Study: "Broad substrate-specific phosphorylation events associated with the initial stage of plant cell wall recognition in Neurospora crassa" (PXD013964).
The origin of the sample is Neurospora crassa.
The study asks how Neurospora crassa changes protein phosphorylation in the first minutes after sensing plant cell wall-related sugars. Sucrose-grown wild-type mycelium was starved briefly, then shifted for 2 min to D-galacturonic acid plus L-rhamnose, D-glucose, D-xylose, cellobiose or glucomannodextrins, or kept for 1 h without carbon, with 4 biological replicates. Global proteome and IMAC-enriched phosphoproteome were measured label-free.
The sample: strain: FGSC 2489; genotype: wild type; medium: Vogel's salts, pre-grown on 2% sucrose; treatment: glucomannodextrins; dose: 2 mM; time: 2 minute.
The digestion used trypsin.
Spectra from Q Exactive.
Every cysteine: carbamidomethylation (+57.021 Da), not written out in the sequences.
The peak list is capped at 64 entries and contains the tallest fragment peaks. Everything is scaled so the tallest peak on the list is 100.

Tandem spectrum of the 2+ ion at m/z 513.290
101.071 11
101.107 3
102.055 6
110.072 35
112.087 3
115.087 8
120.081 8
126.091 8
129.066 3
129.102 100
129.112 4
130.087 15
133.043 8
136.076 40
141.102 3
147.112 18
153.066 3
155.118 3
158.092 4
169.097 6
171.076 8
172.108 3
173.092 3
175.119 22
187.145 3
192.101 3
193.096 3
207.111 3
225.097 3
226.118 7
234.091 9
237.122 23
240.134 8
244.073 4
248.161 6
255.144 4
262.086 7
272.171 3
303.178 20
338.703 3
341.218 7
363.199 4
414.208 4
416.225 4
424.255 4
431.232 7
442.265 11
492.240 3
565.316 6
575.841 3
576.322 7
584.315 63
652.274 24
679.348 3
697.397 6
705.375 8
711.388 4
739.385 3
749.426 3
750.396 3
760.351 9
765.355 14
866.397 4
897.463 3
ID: AEKIPASGPR
Match confidence: 99%
Chemical formula: C44H76N14O14 | Matched intensity: 21% | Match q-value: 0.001 | Measured neutral mass: 1024.565 Da | Residues the ladder does not order: A1-I4, P5-A6, S7-G8
Annotation: y1 at 175.12, y2 at 272.17, y4 at 416.23, y6 at 584.32, b4 at 442.27, y1-NH3 at 158.09, y2-NH3 at 255.14, b4-H2O at 424.26, a2 at 173.09, immonium K at 101.11, immonium E at 102.06, immonium R-NH3 at 112.09, immonium R at 129.11